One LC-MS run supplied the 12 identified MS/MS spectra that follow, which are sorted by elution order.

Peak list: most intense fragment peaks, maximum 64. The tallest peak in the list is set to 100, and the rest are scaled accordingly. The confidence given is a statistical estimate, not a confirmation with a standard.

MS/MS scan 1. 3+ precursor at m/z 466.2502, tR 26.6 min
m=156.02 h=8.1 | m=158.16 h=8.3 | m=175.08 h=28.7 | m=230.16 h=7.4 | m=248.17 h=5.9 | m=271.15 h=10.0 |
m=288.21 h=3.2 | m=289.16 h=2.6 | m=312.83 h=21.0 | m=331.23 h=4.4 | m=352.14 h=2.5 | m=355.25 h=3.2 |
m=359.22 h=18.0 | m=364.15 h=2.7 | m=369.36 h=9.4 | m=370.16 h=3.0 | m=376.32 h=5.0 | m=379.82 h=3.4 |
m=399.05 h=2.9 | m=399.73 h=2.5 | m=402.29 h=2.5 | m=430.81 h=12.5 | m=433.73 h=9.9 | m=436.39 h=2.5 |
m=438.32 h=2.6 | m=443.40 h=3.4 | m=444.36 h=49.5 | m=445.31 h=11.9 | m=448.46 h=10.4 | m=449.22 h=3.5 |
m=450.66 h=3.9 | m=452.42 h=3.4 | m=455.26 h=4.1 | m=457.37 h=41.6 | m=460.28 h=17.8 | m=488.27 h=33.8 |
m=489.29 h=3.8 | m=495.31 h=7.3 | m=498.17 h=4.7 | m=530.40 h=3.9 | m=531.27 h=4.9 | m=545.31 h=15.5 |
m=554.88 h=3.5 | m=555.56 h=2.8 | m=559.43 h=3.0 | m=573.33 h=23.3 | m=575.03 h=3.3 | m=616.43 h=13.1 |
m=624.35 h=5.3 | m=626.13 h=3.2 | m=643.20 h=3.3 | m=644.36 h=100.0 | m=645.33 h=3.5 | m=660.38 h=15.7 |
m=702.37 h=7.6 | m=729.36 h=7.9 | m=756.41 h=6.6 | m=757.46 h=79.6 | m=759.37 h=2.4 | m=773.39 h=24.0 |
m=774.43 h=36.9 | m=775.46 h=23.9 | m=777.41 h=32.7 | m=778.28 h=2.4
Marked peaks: y1 +R (175.08); y3 +LN (402.29); y4 +E (531.27); y5 +E (660.38); y6 +I (773.39); b2 +[+229.1629]-QH (495.31); b3 +E (624.35); b3++ (312.83); b4++ +I (369.36); b5++ +E (433.73); b7++ +EL (554.88); y1-NH3 (158.16); y2-H2O (271.15); prec-H2O+++ (460.28)
Rank 1: [+229.1629]-QHEIEELNR
Conf.: 0.99
Other contenders: none in contention
Protein match: A-kinase anchor protein 9 (AKAP9, Q99996)

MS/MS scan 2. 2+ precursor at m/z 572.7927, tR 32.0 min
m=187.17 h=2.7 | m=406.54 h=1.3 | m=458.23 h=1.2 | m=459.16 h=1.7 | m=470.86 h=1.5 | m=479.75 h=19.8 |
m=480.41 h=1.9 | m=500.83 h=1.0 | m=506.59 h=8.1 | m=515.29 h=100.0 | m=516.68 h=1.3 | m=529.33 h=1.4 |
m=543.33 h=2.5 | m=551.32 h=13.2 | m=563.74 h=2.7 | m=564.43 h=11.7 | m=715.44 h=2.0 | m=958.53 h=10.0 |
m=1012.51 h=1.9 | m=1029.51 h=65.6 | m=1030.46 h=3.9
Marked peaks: y2 +AP (187.17); b6 (715.44); b8 +NE (958.53); b9 +A (1029.51); b9-NH3 (1012.51); a4 (543.33); prec-H2O++ (563.74); b9 iso1 (1030.46)
Rank 1: [+229.1629]-GNGIGSNEAP
Conf.: 0.90
Other contenders: none in contention
Protein match: Tripartite motif-containing protein 29 (TRIM29, Q14134)

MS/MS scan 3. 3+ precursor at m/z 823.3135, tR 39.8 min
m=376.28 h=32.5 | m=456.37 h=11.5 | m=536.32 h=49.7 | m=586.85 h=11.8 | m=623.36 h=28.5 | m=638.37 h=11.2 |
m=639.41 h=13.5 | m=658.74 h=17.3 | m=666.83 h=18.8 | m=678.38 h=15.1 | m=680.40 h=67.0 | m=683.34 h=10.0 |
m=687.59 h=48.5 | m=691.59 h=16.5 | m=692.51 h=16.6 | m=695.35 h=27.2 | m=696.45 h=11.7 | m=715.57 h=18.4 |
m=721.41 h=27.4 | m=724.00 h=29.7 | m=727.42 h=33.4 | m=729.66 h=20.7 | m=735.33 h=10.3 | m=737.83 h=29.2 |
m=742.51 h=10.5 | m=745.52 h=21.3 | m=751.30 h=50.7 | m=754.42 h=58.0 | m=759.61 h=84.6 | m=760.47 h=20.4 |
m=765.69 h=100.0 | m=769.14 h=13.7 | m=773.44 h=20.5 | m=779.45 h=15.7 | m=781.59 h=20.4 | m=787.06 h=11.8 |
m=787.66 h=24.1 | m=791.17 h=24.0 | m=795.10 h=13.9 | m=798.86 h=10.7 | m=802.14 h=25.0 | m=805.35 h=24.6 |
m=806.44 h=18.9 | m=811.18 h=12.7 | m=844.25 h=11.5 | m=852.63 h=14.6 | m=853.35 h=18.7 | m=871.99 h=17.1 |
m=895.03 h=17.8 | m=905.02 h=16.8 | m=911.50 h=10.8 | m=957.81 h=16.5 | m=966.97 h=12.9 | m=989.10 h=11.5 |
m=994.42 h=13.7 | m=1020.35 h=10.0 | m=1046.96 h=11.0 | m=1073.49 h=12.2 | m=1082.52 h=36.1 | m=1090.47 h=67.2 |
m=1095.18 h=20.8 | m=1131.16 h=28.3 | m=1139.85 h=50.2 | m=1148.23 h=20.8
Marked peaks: y1 +K[+229.1629] (376.28); y2 +C[+57.0215] (536.32); y3 +S (623.36); y4 +G (680.40); y5 +A (751.30); y6 +C[+57.0215] (911.50); y6++ (456.37); y8++ +C[+57.0215]T (586.85); y10++ +GS (658.74); y11++ +G (687.59); y12++ +T (737.83); y13++ +A (773.44); y14++ +C[+57.0215] (853.35); y18++ (1082.52); y19++ +D (1139.85); b14++ (779.45); b16++ +C[+57.0215]A (895.03); b18++ +GS (966.97); b19++ +C[+57.0215] (1046.96); b8 or y7-H2O (994.42)
Rank 1: [+42.0106]-M[+15.9949]DPNC[+57.0215]SC[+57.0215]ATGGSC[+57.0215]TC[+57.0215]AGSC[+57.0215]K[+229.1629]
Conf.: 0.99
Other contenders: none in contention
Protein match: Metallothionein-1E (MT1E, P04732)

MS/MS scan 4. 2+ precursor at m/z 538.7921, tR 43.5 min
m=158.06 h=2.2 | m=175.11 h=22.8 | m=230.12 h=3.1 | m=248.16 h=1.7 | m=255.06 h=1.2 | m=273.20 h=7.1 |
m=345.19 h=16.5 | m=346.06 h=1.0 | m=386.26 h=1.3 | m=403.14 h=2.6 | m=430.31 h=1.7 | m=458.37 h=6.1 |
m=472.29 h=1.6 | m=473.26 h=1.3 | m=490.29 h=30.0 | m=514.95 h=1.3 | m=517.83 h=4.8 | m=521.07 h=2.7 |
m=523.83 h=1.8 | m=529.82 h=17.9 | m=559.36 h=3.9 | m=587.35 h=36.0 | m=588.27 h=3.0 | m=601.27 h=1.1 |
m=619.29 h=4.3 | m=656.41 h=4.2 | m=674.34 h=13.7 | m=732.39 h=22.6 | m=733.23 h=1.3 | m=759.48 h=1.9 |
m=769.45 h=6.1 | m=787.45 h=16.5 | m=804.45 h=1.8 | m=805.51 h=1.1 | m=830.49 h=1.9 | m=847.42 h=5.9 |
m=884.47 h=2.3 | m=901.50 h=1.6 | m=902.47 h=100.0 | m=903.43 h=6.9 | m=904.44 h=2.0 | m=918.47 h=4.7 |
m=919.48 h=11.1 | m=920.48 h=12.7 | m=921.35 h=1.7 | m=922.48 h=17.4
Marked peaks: y1 +R (175.11); y3 +LD (403.14); y4 +S (490.29); y5 +E (619.29); y6 +L (732.39); b1 +[+229.1629]-D (345.19); b2 +L (458.37); b3 +E (587.35); b4 +S (674.34); b5 +L (787.45); b6 +D (902.47); y1-NH3 (158.06); y2-NH3 (273.20); b4-H2O (656.41); b5-H2O (769.45); b6-H2O (884.47); a2 (430.31); a3 (559.36); prec-H2O++ (529.82); b3 iso1 (588.27); y6 iso1 (733.23); b6 iso1 (903.43)
Rank 1: [+229.1629]-DLESLDR
Conf.: 0.99
Other contenders: none in contention
Protein match: Laminin subunit beta-3 (LAMB3, Q13751)

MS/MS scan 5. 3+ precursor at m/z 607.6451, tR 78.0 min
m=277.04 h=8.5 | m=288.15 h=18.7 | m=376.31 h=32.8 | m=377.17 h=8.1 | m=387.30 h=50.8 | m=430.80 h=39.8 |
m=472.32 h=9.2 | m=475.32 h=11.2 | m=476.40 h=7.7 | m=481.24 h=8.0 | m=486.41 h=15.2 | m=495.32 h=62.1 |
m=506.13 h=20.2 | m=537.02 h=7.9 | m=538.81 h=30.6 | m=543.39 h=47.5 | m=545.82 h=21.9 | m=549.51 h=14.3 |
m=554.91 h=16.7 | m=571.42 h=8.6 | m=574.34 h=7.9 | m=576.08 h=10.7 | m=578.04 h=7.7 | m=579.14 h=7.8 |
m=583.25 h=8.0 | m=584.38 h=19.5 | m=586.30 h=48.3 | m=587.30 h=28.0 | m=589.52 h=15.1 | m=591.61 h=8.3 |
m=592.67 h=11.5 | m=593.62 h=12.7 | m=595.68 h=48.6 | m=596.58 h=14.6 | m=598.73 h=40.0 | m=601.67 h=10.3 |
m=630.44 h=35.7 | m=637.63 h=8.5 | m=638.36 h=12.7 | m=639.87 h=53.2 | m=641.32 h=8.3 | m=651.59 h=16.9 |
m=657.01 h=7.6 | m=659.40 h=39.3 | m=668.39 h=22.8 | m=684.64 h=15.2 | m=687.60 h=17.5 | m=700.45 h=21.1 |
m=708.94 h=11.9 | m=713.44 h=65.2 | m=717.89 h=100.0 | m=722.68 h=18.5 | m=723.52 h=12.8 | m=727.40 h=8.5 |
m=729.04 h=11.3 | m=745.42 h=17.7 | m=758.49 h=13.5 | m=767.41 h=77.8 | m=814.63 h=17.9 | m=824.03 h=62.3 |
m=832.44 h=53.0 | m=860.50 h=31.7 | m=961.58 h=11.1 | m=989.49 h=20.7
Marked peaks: y2 +LR (288.15); y3 +V (387.30); y4 +V (486.41); y5 +G (543.39); y6 +S (630.44); y7 +D (745.42); y8 +S (832.44); y9 +E (961.58); y9++ (481.24); y10++ +F (554.91); b4 (584.38); b5 +E (713.44); b6 +F (860.50); b7 +E (989.49); b8++ +S (538.81); b10++ +DS (639.87); b11++ +G (668.39); b12++ +V (717.89); b13++ +V (767.41); b14++ +L (824.03); b11-H2O++ (659.40); b12-H2O++ (708.94); b13-H2O++ (758.49); b7++ or b3-H2O (495.32)
Rank 1: [+229.1629]-GPEAEFESDSGVVLR
Conf.: 0.99
Other contenders: none in contention
Protein match: SRR1-like protein (SRRD, Q9UH36)

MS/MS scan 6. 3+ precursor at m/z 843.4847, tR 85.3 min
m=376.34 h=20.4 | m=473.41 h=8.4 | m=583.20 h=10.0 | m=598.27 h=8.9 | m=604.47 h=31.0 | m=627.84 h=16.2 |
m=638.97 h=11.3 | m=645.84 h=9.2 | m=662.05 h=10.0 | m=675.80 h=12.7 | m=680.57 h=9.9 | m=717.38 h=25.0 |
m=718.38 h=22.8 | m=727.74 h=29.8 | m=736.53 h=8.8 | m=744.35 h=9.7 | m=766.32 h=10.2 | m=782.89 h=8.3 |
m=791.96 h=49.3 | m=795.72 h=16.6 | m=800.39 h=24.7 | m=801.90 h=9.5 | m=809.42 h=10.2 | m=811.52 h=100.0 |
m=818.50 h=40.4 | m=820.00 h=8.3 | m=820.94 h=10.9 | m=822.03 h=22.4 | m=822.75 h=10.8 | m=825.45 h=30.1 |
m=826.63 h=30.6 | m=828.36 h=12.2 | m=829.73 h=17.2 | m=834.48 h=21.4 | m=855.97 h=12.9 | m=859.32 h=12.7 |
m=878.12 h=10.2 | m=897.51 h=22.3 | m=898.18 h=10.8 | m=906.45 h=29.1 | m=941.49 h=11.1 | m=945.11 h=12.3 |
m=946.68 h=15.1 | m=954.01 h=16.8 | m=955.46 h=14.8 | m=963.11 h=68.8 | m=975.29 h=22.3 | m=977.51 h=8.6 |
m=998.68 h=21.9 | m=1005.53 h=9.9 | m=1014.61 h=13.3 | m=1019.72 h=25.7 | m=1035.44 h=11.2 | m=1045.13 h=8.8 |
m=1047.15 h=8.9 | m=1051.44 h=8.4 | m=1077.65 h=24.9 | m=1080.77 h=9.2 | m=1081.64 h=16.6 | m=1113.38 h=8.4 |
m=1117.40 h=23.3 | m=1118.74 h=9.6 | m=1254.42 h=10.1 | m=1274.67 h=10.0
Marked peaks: y1 +K[+229.1629] (376.34); y3 +ID (604.47); y4 +I (717.38); y5 +T (818.50); y6 +Q (946.68); y9 +SLQ (1274.67); b8++ (627.84); b11++ +SLQ (791.96); b12++ +Q (855.97); b13++ +T (906.45); b14++ +I (963.11); b15++ +I (1019.72)
Rank 1: [+229.1629]-IREQQEQLSLQQTIIDK[+229.1629]
Conf.: 0.99
Other contenders: none in contention
Protein match: TRAF family member-associated NF-kappa-B activator (TANK, Q92844)

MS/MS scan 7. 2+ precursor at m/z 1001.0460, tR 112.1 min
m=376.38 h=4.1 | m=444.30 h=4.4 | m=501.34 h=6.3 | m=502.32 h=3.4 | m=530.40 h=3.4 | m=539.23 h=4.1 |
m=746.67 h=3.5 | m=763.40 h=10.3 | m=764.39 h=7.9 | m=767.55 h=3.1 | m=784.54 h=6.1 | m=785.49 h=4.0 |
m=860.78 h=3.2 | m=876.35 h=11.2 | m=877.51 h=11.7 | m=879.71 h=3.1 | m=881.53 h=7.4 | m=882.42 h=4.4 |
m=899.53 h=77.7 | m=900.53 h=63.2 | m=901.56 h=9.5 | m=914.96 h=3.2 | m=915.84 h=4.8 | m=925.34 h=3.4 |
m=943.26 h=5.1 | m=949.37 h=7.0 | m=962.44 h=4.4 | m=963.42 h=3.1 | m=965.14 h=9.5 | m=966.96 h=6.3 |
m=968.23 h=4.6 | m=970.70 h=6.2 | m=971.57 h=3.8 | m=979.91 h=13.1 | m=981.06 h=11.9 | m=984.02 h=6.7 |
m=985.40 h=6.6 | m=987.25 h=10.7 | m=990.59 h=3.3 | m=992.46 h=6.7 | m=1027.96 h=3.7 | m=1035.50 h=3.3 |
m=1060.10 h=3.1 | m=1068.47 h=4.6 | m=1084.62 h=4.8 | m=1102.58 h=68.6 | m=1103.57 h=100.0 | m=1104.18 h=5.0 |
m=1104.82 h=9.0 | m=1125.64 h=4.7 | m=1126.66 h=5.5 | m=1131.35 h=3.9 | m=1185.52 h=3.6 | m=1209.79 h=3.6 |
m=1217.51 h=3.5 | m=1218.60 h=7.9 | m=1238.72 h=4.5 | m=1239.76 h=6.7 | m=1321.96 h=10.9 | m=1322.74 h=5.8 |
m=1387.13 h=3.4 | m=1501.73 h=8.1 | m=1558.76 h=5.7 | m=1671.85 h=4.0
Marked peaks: y7 (763.40); y8 +I (876.35); y10 +PE (1102.58); y11 +D (1217.51); b2 +[+229.1629]-TL (444.30); b3 +G (501.34); b6 +PSV (784.54); b7 +D (899.53); b9 +PE (1125.64); b10 +I (1238.72); y10-H2O (1084.62); b7-H2O (881.53); b6 iso1 (785.49)
Rank 1: [+229.1629]-TLGPSVDPEIPSFSGLR
Conf.: 0.90
Other contenders: none in contention
Protein match: DnaJ homolog subfamily C member 14 (DNAJC14, Q6Y2X3)

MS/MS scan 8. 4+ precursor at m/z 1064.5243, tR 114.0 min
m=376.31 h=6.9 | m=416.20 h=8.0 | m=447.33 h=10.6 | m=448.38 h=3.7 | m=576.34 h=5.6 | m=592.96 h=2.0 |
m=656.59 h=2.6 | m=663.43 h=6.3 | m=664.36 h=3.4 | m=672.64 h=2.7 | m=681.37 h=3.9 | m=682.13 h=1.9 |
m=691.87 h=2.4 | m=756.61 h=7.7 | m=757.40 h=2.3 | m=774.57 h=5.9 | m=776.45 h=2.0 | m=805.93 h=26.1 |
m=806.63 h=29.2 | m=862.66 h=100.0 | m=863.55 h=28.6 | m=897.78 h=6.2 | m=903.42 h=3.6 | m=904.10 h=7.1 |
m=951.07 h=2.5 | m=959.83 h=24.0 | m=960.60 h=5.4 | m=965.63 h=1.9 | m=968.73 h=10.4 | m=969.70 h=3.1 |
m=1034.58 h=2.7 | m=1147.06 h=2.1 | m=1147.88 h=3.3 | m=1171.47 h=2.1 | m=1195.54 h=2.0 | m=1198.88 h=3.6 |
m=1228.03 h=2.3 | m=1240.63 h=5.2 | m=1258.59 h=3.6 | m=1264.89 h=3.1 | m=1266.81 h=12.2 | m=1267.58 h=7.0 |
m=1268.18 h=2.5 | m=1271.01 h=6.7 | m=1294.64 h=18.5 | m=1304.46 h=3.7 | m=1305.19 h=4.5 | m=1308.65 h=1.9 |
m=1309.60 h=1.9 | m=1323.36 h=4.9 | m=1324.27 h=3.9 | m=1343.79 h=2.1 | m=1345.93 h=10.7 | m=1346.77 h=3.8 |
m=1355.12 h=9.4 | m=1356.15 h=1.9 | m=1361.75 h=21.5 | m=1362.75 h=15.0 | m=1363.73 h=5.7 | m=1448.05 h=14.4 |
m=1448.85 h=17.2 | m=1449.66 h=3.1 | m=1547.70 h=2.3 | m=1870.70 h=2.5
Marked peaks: y1 +K[+229.1629] (376.31); y2 +A (447.33); y3 +E (576.34); y4 +S (663.43); y5 +L (776.45); y7 +EE (1034.58); y10 +PTE (1361.75); y10++ (681.37); y11 +W (1547.70); y11++ (774.57); y20++ (1266.81); y21++ +I (1323.36); b2 +[+229.1629]-AD (416.20); b10++ (656.59); b11++ +A (691.87); b12++ +E (756.61); b13++ +V (805.93); b14++ +I (862.66); b16++ +PD (968.73); b19++ +PME (1147.06); b23++ (1355.12); b24++ +W (1448.05); y10-H2O (1343.79); b10-NH3 (1294.64); b23-H2O++ (1345.93); y2 iso1 (448.38); y4 iso1 (664.36); y10 iso1 (1362.75)
Rank 1: [+229.1629]-ADPGRQESLQAEVIPDPMEGEQTWPTEEELSEAK[+229.1629]
Conf.: 0.99
Other contenders: none in contention
Protein match: Pre-rRNA-processing protein TSR1 homolog (TSR1, Q2NL82)

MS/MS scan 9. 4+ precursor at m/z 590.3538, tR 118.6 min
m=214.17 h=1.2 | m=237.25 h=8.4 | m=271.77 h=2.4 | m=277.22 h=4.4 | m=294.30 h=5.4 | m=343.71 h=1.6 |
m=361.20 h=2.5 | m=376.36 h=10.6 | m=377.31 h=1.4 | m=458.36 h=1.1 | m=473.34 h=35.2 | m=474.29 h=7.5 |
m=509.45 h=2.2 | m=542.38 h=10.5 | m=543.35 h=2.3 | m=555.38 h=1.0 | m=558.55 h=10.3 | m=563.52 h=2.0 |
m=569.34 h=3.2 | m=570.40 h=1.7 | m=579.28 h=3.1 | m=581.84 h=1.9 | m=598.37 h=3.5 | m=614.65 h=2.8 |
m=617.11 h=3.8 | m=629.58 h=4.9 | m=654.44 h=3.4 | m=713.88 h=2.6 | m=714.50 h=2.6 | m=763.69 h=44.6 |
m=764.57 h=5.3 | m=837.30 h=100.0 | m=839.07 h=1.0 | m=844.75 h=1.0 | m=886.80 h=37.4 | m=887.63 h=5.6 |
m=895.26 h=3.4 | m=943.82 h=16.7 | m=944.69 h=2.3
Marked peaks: y1 +K[+229.1629] (376.36); y2 +P (473.34); y2++ (237.25); y3++ +N (294.30); b2 +[+229.1629]-ID (458.36); b3 +P (555.38); b4 +V (654.44); b11++ (713.88); b12++ +V (763.69); b13++ +F (837.30); b14++ +V (886.80); b15++ +N (943.82); y1 iso1 (377.31); y2 iso1 (474.29)
Rank 1: [+229.1629]-IDPVPNTHPLLVFVNPK[+229.1629]
Conf.: 0.99
Other contenders: none in contention
Protein match: Diacylglycerol kinase alpha (DGKA, P23743)

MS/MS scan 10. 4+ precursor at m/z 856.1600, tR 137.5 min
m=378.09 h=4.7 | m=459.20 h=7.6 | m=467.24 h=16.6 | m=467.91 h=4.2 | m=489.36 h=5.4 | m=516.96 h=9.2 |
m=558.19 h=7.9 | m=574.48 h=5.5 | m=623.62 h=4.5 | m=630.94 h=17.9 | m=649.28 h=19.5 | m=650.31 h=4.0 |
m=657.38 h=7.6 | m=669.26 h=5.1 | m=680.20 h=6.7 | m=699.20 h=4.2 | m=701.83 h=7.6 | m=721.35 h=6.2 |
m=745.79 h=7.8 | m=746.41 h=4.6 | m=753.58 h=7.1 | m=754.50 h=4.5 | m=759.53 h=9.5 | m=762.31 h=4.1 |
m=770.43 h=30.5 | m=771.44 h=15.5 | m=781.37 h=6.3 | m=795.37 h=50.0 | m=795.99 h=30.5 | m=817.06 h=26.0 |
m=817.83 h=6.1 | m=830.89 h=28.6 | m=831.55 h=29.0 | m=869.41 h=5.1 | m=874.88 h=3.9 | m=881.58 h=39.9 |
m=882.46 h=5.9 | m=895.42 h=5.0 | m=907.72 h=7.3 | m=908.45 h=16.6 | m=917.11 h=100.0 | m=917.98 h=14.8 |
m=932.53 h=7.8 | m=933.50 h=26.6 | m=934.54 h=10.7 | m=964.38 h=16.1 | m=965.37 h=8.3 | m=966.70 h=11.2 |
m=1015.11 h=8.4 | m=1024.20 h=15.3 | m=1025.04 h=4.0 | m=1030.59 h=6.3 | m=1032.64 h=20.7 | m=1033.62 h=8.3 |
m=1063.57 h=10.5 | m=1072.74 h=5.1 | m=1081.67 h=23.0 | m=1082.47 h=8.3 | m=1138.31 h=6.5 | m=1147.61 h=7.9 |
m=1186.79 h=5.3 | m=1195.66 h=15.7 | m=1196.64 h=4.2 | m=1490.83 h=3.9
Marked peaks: y4 (489.36); y5 +C[+57.0215] (649.28); y6 +I (762.31); y8 +DS (964.38); y9 +V (1063.57); y12++ +PEL (701.83); y13++ +D (759.53); y14++ +D (817.06); y15++ +E (881.58); y16++ +A (917.11); y17++ +V (966.70); y18++ +D (1024.20); y19++ +D (1081.67); y21++ +DL (1195.66); b4 (657.38); b5 +L (770.43); b6 +Y (933.50); b6++ (467.24); b7 +V (1032.64); b7++ (516.96); b8 +D (1147.61); b9++ +L (630.94); b11 +DD (1490.83); b12++ +V (795.37); b13++ +A (830.89); b14++ +E (895.42); y18-H2O++ (1015.11); a2 (459.20); y5 iso1 (650.31); b5 iso1 (771.44); b6 iso1 (934.54); y8 iso1 (965.37); b7 iso1 (1033.62)
Rank 1: [+229.1629]-EQVALYVDLDDVAEDDPELVDSIC[+57.0215]ENAR
Conf.: 0.99
Other contenders: none in contention
Protein match: DNA replication licensing factor MCM7 (MCM7, P33993)

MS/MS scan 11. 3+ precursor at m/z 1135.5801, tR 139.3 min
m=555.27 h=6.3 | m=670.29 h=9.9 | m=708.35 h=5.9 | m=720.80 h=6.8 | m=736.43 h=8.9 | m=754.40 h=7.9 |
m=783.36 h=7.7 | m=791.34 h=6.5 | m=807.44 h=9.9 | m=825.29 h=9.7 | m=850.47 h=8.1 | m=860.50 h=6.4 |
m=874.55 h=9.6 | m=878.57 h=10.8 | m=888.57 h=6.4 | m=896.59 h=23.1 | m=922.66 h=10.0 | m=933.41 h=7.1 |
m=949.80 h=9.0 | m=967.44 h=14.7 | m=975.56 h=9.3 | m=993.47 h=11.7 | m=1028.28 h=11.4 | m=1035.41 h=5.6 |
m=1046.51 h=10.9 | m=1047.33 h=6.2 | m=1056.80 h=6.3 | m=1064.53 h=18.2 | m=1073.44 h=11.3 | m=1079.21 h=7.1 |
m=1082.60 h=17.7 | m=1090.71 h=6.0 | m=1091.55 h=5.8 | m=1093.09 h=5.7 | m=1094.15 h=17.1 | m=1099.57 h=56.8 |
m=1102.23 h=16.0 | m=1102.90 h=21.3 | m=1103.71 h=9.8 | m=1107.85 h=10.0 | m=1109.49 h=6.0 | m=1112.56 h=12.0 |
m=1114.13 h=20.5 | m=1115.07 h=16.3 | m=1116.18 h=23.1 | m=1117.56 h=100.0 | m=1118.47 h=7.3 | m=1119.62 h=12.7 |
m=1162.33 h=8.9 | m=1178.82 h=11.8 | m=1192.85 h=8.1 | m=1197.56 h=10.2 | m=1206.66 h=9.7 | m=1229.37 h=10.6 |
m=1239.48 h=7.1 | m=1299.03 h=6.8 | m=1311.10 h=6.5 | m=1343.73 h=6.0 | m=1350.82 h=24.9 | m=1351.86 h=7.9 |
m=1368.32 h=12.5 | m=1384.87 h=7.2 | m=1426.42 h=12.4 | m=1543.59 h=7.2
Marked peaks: y4 (555.27); y5 +D (670.29); y6 +I (783.36); y7 +L (896.59); y9 +AD (1082.60); y11 +NM[+15.9949] (1343.73); y18++ (1028.28); y20++ +TA (1114.13); b10 (1178.82); b12 +TA (1350.82); b18++ (967.44); b21++ +ENM[+15.9949] (1162.33); b25++ (1368.32); y7-H2O (878.57); y8-H2O (993.47); y9-H2O (1064.53); b17-H2O++ (922.66); b12 iso1 (1351.86)
Rank 1: [+229.1629]-IAGAPEPLTVTAPSLTIAENM[+15.9949]ADLIDGYC[+57.0215]R
Conf.: 0.90
Other contenders: none in contention
Protein match: Focal adhesion kinase 1 (PTK2, Q05397)

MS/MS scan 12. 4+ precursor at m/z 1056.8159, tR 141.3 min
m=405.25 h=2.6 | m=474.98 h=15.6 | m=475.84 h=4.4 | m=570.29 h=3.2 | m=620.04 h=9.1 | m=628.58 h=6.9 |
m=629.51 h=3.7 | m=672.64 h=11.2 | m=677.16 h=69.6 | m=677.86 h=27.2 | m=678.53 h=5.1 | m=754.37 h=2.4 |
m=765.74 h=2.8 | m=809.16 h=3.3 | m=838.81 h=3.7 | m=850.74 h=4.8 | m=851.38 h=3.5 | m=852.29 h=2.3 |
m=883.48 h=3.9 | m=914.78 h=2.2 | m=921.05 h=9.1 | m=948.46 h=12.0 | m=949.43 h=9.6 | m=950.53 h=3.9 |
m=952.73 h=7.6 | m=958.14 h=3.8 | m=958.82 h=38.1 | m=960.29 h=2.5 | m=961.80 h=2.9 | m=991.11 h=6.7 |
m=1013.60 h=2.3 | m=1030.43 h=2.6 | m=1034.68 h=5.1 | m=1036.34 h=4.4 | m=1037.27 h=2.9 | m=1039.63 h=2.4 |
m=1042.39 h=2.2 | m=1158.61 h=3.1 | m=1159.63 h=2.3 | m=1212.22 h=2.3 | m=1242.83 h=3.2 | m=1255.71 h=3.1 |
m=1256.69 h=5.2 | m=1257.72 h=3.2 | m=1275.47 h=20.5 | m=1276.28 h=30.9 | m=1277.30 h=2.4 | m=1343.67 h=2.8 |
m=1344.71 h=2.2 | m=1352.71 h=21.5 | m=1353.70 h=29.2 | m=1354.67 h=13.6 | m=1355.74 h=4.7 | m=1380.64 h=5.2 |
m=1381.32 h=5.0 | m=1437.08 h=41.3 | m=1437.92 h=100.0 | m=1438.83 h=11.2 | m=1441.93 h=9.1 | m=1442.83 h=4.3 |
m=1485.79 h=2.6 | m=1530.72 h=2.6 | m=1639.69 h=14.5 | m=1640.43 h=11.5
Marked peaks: y6 (570.29); y8 +PS (754.37); y9 +P (851.38); y10 +P (948.46); y10++ (474.98); y12 +PL (1158.61); y13 +P (1255.71); y14 +P (1352.71); y14++ (677.16); b8 (1042.39); b10 +TL (1256.69); b11 +S (1343.67); b11++ (672.64); b23++ (1275.47); b26++ +PLL (1437.08); y33-H2O++ or y33-NH3++ (1639.69); y9 iso1 (852.29); y12 iso1 (1159.63); b10 iso1 (1257.72); b11 iso1 (1344.71)
Rank 1: [+229.1629]-LEVSVDGLTLSPDPEERPGAEGAPLLPPPLPPPSPPGSGR
Conf.: 0.90
Other contenders: none in contention
Protein match: Golgi resident protein GCP60 (ACBD3, Q9H3P7)

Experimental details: Species sampled: Homo sapiens. Digested with trypsin. Instrument: Orbitrap Fusion Lumos, CID. Fragment masses are of low resolution, good to about 0.5 m/z.